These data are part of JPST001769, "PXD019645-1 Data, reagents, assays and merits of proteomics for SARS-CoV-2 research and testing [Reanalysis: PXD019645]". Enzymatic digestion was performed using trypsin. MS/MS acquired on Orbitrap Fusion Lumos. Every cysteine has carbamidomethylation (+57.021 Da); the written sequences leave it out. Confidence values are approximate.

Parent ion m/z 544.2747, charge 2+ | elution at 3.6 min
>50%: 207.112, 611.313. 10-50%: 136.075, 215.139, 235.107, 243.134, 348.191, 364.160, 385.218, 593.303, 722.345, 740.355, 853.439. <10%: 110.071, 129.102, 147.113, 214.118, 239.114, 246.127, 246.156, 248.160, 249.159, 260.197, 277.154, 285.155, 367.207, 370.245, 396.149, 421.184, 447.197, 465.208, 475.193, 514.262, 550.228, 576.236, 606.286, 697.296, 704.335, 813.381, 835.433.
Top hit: AYLEPEHTK 0.99
Modifications: none | Chemical formula: C49H74N12O16 | Share of listed intensity explained: 88% | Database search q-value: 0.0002 | Measured neutral mass: 1086.535 Da | Residues the ladder does not order: A1-Y2
Peak labels:
110.071 → immonium H
129.102 → y1-H2O
136.075 → immonium Y
147.113 → y1
207.112 → a2
215.139 → int LE-CO
235.107 → b2
239.114 → int HT
243.134 → int LE
248.160 → y2
249.159 → int YL-CO
277.154 → int YL
348.191 → b3
364.160 → int PEH
367.207 → y3-H2O
385.218 → y3
465.208 → int PEHT
514.262 → y4
593.303 → y5-H2O
611.313 → y5
722.345 → y6-H2O
740.355 → y6
835.433 → y7-H2O
853.439 → y7